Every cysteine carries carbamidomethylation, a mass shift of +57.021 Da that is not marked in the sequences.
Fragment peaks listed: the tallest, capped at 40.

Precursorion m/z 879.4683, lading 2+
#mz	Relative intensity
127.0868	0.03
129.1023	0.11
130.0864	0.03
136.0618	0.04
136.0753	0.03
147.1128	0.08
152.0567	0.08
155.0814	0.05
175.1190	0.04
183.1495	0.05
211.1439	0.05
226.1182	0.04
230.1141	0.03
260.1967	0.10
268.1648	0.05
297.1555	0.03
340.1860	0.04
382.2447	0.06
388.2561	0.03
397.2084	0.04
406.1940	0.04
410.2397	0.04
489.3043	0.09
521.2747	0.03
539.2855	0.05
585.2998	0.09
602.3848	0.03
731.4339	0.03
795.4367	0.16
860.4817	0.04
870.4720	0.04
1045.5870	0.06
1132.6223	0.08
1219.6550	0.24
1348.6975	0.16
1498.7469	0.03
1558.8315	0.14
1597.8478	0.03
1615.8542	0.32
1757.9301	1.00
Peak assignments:
y1	147.1128
y2	260.1967
y3	388.2561
y4	489.3043
y5	602.3848
y6	731.4339
y7	860.4817
y9	1045.5870
y10	1132.6223
y11	1219.6550
y12	1348.6975
y14	1558.8315
y15	1615.8542
b4	297.1555
b5	410.2397
b6	539.2855
b15	1498.7469
y1-H2O	129.1023
y1-NH3	130.0864
y15-H2O	1597.8478
b6-H2O	521.2747
a5	382.2447
precursor-H2O++	870.4720
precursor	1757.9301
int. GP-CO	127.0868
int. GP	155.0814
int. PL-CO	183.1495
int. PL	211.1439
int. AGP	226.1182
int. TQ	230.1141
int. GPL	268.1648
int. PLE	340.1860
int. GPLE	397.2084
Sequence: AAGPLESSGKEEITQLK
How sure: 99%
Calculated mass: 1756.9207 Da
Precursor mass error: +0.8 ppm
Intensity explained: 87%
Protein: Ribosome-binding protein 1 (Rrbp1, Q99PL5)
Residues: 1529-1545
Protein's organism: Mus musculus

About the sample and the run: Origin (species): Mus musculus. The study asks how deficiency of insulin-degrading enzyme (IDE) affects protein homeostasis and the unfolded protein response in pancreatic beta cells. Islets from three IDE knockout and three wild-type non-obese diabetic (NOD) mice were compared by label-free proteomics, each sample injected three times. Sample conditions: strain: NOD; material: pancreatic islets. Proteins were cut into peptides with trypsin. Recorded on timsTOF. Fragment m/z values are singly charged equivalents where a charge could be assigned, and as recorded otherwise.